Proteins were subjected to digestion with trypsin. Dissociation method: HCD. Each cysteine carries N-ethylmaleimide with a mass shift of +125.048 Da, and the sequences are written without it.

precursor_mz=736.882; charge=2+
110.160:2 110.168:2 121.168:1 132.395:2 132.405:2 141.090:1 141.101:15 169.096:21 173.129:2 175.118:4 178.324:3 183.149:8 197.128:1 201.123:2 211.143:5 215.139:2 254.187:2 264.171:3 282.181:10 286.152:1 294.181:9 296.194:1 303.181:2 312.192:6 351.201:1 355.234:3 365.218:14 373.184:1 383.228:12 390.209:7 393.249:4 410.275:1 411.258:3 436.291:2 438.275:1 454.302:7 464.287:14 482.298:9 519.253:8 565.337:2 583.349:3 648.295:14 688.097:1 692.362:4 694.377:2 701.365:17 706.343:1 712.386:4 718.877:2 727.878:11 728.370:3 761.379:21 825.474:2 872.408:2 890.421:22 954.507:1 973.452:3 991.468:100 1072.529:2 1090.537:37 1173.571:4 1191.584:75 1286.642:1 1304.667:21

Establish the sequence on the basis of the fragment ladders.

Precursor m/z 736.882, charge 2+, neutral mass 1471.749 Da.

y series (read from the C-terminus; start 19.018, water plus a proton):
y1 175.118: +156.100 = R
y2 303.181: +128.063 = Q
y3 390.209: +87.028 = S
y4 519.253: +129.044 = E
y5 648.295: +129.042 = E
y6 761.379: +113.084 = L/I
y7 890.421: +129.042 = E
y8 991.468: +101.047 = T
y9 1090.537: +99.069 = V
y10 1191.584: +101.047 = T
y11 1304.667: +113.083 = L/I
From the last y ion to the whole peptide (MH+): 168.09 = maybe A + P; order not shown

b ions read from the N-terminal end; the starting point is a proton (1.007):
b2 169.096: +168.089 = maybe A + P; order not shown
b3 282.181: +113.085 = L/I
b4 383.228: +101.047 = T
b5 482.298: +99.070 = V
b6 583.349: +101.051 = T
b7 712.386: +129.037 = E
b8 825.474: +113.088 = L/I
b9 954.507: +129.033 = E

So far the sequence reads [168.089]LTVTELEESQR, with masses in place of the unread parts. Mass does not tell L from I, so L stands for either.

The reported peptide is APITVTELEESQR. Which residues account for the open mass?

AP weighs 168.090, for the gap of 168.089.
Its calculated mass is 1471.752 Da, and the precursor gives 1471.749.

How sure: secure, 99%
Annotation: 141.101 = a2, 169.096 = b2, 173.129 = internal-TV-28, 175.118 = y1, 183.149 = internal-PI-28, 197.128 = internal-IT-18, 201.123 = internal-TV, 211.143 = internal-PI, 215.139 = internal-IT, 254.187 = a3, 264.171 = b3-18, 282.181 = b3, 286.152 = y2-17, 294.181 = internal-PIT-18, 303.181 = y2, 312.192 = internal-PIT, 355.234 = a4, 365.218 = b4-18, 373.184 = y3-17, 383.228 = b4, 390.209 = y3, 411.258 = internal-PITV, 454.302 = a5, 464.287 = b5-18, 482.298 = b5, 519.253 = y4, 565.337 = b6-18, 583.349 = b6, 648.295 = y5, 692.362 = y12-18(2+), 694.377 = b7-18, 701.365 = y12(2+), 712.386 = b7, 727.878 = prec-18(2+), 728.370 = prec-17(2+), 761.379 = y6, 825.474 = b8, 872.408 = y7-18, 890.421 = y7, 954.507 = b9, 973.452 = y8-18, 991.468 = y8, 1072.529 = y9-18, 1090.537 = y9, 1173.571 = y10-18, 1191.584 = y10, 1304.667 = y11